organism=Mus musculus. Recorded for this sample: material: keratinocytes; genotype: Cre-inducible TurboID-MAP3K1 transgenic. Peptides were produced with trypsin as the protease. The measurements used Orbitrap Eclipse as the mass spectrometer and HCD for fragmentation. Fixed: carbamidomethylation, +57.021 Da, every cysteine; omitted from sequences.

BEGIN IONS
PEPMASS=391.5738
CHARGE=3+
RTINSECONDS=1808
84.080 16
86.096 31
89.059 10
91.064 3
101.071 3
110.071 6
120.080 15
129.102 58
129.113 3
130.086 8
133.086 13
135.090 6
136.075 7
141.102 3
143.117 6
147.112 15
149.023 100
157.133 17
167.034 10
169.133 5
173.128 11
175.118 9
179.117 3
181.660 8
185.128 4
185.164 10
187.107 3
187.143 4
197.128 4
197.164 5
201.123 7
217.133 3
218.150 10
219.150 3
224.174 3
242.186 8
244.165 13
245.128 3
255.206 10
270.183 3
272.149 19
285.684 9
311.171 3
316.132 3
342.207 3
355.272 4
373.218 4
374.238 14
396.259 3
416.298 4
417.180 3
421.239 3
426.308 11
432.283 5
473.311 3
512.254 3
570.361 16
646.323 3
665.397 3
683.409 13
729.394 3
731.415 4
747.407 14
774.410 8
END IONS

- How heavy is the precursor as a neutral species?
  1171.700 Da, where the mass equals 3 times (m/z − 1.00728).

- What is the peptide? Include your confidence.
  ALKIPAM(+15.99)TIAK
Confidence: very strong

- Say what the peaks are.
  immonium K-NH3 84.080, immonium L/I 86.096, y1-H2O 129.102, y1-NH3 130.086, y1 147.112, a2 157.133, b2 185.128, y2-NH3 201.123, y2 218.150, internal PAM(+15.99) 316.132, internal LKI 355.272, internal PAM(+15.99)T 417.180, b4 426.308, y4 432.283, y7-CH4SO 683.409, y7-H2O 729.394, y7 747.407

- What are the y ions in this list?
  y1, y2, y4 and y7.

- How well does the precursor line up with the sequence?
  The computed m/z is 391.5739; the error is therefore -0.3 ppm.

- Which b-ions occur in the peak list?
  b2 and b4.